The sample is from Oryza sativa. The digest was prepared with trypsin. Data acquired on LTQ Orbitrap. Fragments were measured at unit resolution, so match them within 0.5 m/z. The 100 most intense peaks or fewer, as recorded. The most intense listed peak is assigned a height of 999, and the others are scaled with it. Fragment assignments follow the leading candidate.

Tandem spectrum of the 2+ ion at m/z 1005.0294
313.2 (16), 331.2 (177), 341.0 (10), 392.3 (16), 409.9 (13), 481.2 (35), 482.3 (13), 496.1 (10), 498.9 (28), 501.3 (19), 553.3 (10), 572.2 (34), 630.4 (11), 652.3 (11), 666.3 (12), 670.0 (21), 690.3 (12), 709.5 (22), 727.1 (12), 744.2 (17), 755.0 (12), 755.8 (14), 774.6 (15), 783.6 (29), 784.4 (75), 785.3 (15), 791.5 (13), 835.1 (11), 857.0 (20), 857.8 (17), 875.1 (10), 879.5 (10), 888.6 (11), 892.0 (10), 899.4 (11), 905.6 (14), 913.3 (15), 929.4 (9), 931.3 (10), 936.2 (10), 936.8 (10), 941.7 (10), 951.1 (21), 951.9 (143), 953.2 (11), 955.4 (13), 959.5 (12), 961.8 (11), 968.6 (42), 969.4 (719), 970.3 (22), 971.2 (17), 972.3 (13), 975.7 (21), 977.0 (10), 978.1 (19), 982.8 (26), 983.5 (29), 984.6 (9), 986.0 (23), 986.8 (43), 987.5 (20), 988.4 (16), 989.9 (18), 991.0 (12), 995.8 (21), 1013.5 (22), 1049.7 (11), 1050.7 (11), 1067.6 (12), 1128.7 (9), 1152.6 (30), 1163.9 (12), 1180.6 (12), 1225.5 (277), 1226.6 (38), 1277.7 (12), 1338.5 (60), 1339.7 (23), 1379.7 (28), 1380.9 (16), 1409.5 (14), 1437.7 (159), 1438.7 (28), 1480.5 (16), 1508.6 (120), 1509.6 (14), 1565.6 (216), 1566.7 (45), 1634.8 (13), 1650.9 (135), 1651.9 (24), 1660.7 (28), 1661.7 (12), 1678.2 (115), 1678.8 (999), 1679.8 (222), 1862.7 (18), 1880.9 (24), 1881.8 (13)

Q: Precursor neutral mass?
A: Evaluating 2 × (m/z − 1.00728) gives 2008.044 Da.

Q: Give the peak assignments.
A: 331.2 y3 +PSK, 572.2 y6 +AGI, 784.4 y8 +LV, 1152.6 y11 +RPD, 1379.7 y14 +GGL, 1013.5 b10, 1225.5 b12 +PD, 1338.5 b13 +L, 1437.7 b14 +V, 1508.6 b15 +A, 1565.6 b16 +G, 1678.8 b17 +I, 1650.9 y17-18, 1880.9 y19-17, 481.2 b5-18, 1660.7 b17-18, 995.8 prec-18^2, 482.3 b5-18+i, 785.3 y8+i, 1226.6 b12+i, 1339.7 b13+i, 1380.9 y14+i, 1438.7 b14+i, 1509.6 b15+i, 1566.7 b16+i, 1679.8 b17+i, 1881.8 y19-17+i

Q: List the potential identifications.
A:
#1 [Gln->pyro-Glu]-QQTSAMGGLRPDLVAGIPSK | 0.99